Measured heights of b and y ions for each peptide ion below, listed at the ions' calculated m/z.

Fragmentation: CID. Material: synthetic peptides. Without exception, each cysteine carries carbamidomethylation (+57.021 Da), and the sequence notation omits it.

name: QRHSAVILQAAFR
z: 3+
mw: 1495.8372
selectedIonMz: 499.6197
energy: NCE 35
mz: [175.1190, 255.1326, 285.1670, 290.6512, 296.6637, 322.1874, 340.1854, 353.2057, 393.2245, 396.7274, 409.7478, 422.2259, 453.2694, 459.2820, 464.2616, 494.8005, 509.2579, 517.2987, 552.8173, 580.2950, 588.3358, 592.3202, 606.8460, 661.8701, 679.3634, 705.4042, 792.4475, 818.4883, 905.5316, 917.5567]
relInt: [3, 2, 2, 10, 4, 13, 40, 14, 27, 81, 12, 3, 100, 5, 49, 1, 4, 44, 50, 8, 23, 72, 3, 6, 21, 42, 13, 15, 4, 4]
annotation: ["y1", "b4(2+)", "b2", "b5(2+)", "y5(2+)", "y2", "b6(2+)", "y6(2+)", "y3", "b7(2+)", "y7(2+)", "b3", "b8(2+)", "y8(2+)", "y4", "y9(2+)", "b4", "b9(2+)", "b10(2+)", "b5", "b11(2+)", "y5", "y11(2+)", "b12(2+)", "b6", "y6", "b7", "y7", "b8", "y8"]

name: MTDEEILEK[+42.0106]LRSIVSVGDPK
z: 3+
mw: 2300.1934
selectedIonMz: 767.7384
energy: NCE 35
mz: [233.0954, 244.1656, 258.1448, 348.1224, 359.1925, 416.2140, 451.2531, 477.1650, 515.2824, 529.3036, 585.8457, 602.3144, 606.2076, 622.8076, 670.8984, 701.3828, 719.2916, 735.4197, 744.3741, 791.9618, 800.9162, 814.4669, 832.3757, 848.5038, 850.4504, 893.9664, 901.4989, 913.0251, 943.5006, 961.4183, 972.0114, 977.5464, 1029.5248, 1035.0599, 1057.6000, 1078.0511, 1085.5837, 1131.5238, 1244.6079, 1340.7897, 1582.9163]
relInt: [2, 17, 2, 3, 3, 5, 3, 4, 3, 20, 20, 17, 10, 11, 14, 100, 19, 56, 24, 61, 11, 20, 11, 46, 15, 19, 39, 39, 13, 9, 8, 20, 26, 87, 5, 8, 38, 5, 9, 3, 1]
annotation: ["b2", "y2", "y5(2+)", "b3", "y3", "y4", "y9(2+)", "b4", "y5", "y10(2+)", "y11(2+)", "y6", "b5", "b10(2+)", "y12(2+)", "y7", "b6", "y13(2+)", "b12(2+)", "y14(2+)", "b13(2+)", "y8", "b7", "y15(2+)", "b14(2+)", "b15(2+)", "y9", "y16(2+)", "b16(2+)", "b8", "b17(2+)", "y17(2+)", "b18(2+)", "y18(2+)", "y10", "b19(2+)", "y19(2+)", "b9", "b10", "y12", "y14"]

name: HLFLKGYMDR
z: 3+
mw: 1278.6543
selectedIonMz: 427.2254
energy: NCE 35
mz: [175.1190, 199.6130, 211.0968, 251.1503, 256.1550, 290.1459, 292.6285, 320.2025, 321.1392, 348.7132, 385.1867, 398.2187, 421.1864, 430.2449, 441.7287, 495.7651, 511.3027, 515.2629, 553.2786, 571.8050, 584.2497, 639.3977, 641.2712, 696.4191, 769.3661, 882.4502]
relInt: [19, 4, 3, 34, 2, 6, 3, 3, 5, 8, 23, 25, 90, 1, 9, 1, 46, 100, 39, 68, 16, 13, 89, 2, 6, 2]
annotation: ["y1", "b3(2+)", "y3(2+)", "b2", "b4(2+)", "y2", "y4(2+)", "b5(2+)", "y5(2+)", "b6(2+)", "y6(2+)", "b3", "y3", "b7(2+)", "y7(2+)", "b8(2+)", "b4", "y8(2+)", "b9(2+)", "y9(2+)", "y4", "b5", "y5", "b6", "y6", "y7"]

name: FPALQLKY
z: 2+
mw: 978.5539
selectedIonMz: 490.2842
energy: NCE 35
mz: [182.0812, 245.1284, 310.1761, 316.1656, 368.2236, 399.7473, 416.7500, 423.2602, 429.2496, 551.3188, 557.3082, 664.4028, 670.3923, 735.4399, 798.4872, 832.4927]
relInt: [17, 13, 8, 6, 1, 6, 100, 7, 5, 10, 8, 12, 29, 40, 26, 14]
annotation: ["y1", "b2", "y2", "b3", "y6(2+)", "b7(2+)", "y7(2+)", "y3", "b4", "y4", "b5", "y5", "b6", "y6", "b7", "y7"]

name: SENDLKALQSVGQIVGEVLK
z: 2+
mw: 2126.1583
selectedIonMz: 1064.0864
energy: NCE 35
mz: [359.2653, 488.3079, 543.7749, 545.3293, 559.2358, 644.3978, 687.3308, 742.3912, 757.4818, 758.3679, 791.9254, 820.4361, 841.5142, 871.4520, 884.9574, 885.5404, 899.0276, 934.4916, 942.5618, 956.0491, 991.0337, 999.5106, 1020.5704, 1041.6302, 1086.5426, 1128.6624, 1185.6110, 1242.6324, 1256.7208, 1369.8049, 1370.6910, 1440.8420, 1483.7751, 1582.8435, 1639.8650, 1768.9076, 1867.9760]
relInt: [7, 4, 1, 37, 2, 24, 24, 2, 22, 22, 2, 2, 11, 37, 2, 12, 20, 2, 100, 15, 6, 33, 4, 33, 8, 75, 39, 6, 40, 40, 34, 53, 13, 26, 3, 8, 6]
annotation: ["y3", "y4", "b10(2+)", "y5", "b5", "y6", "b6", "b14(2+)", "y7", "b7", "b15(2+)", "b16(2+)", "y16(2+)", "b8", "b17(2+)", "y8", "y17(2+)", "b18(2+)", "y9", "y18(2+)", "b19(2+)", "b9", "y19(2+)", "y10", "b10", "y11", "b11", "b12", "y12", "y13", "b13", "y14", "b14", "b15", "b16", "b17", "b18"]

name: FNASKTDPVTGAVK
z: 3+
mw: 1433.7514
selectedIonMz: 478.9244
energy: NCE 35
mz: [147.1128, 238.1474, 246.1812, 262.1186, 317.2183, 333.1557, 336.2080, 374.2398, 382.6823, 393.7214, 420.1878, 431.2087, 444.2453, 508.2928, 531.2667, 548.2827, 551.8088, 574.3559, 587.3273, 595.2960, 644.3488, 644.8303, 649.3304, 671.4086, 764.3574, 786.4356, 861.4101, 887.4833]
relInt: [1, 2, 4, 30, 2, 6, 33, 17, 34, 3, 1, 5, 1, 4, 4, 1, 18, 5, 100, 1, 23, 21, 2, 31, 9, 1, 2, 2]
annotation: ["y1", "y5(2+)", "y2", "b2", "y3", "b3", "y7(2+)", "y4", "b7(2+)", "y8(2+)", "b4", "b8(2+)", "y9(2+)", "y10(2+)", "b10(2+)", "b5", "y11(2+)", "y6", "y12(2+)", "b12(2+)", "y13(2+)", "b13(2+)", "b6", "y7", "b7", "y8", "b8", "y9"]